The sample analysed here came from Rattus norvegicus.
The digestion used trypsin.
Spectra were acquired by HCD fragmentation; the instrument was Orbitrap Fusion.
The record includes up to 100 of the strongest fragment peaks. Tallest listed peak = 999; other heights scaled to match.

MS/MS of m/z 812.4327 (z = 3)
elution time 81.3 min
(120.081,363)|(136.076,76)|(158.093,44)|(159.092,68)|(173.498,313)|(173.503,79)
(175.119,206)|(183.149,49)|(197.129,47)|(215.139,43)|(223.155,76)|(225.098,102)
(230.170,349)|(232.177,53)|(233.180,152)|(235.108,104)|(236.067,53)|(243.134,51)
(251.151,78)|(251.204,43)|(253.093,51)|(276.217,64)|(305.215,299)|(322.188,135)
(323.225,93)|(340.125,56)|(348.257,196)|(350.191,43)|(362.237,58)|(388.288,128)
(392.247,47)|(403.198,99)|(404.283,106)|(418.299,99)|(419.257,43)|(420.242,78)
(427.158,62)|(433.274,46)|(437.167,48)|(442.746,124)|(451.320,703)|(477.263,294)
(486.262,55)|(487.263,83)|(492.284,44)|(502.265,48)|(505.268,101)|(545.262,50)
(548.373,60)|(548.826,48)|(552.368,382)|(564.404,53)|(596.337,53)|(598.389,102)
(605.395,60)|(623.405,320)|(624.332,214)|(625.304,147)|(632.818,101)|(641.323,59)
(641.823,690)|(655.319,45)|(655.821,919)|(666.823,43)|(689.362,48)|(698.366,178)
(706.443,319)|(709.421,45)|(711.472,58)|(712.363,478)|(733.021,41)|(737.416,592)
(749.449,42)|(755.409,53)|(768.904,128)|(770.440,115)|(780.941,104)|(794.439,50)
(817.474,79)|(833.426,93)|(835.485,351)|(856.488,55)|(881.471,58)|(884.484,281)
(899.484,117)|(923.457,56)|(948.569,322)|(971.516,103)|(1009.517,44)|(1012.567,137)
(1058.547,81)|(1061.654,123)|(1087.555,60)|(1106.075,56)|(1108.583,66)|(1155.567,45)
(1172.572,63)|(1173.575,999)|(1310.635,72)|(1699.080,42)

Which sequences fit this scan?
(tmtpro)-GDFLFSSDHLIEM(ox)ATK(tmtpro) (prob. 0.99)

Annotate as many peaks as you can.
y1 = 451.320 | y2 = 552.368 | y3 = 623.405 | y4 = 770.440 | y5 = 899.484 | y6 = 1012.567 | b1 = 362.237 | b2 = 477.263 | b3 = 624.332 | b4 = 737.416 | b5 = 884.484 | b6 = 971.516 | b7 = 1058.547 | b8 = 1173.575 | b9 = 1310.635 | b9++ = 655.821 | b10++ = 712.363 | b11++ = 768.904 | b12++ = 833.426 | y3-H2O = 605.395 | y4-CH4SO = 706.443 | y5-CH4SO = 835.485 | y5-H2O = 881.471 | y6-CH4SO = 948.569 | y7-CH4SO = 1061.654 | b8-H2O = 1155.567 | a3 = 596.337 | a4 = 709.421 | a5 = 856.488 | int. IE-CO = 215.139 | int. HL-CO = 223.155 | int. DH-CO = 225.098 | int. FS = 235.108 | int. IE = 243.134 | int. HL = 251.151 | int. DH = 253.093 | int. SDH = 340.125 | int. SSDH = 427.158 | int. FSSD = 437.167 | F immonium = 120.081 | whole tag = 305.215

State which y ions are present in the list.
y1, y2, y3, y4, y5 and y6.

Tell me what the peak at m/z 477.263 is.
m/z 477.263 is assigned as b2, that is, the first 2 residues (GD), charge 1+.

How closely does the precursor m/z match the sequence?
A theoretical m/z of 812.4306 puts the error at +2.6 ppm.

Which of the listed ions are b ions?
b1, b2, b3, b4, b5, b6, b7, b8, b9, b10, b11 and b12.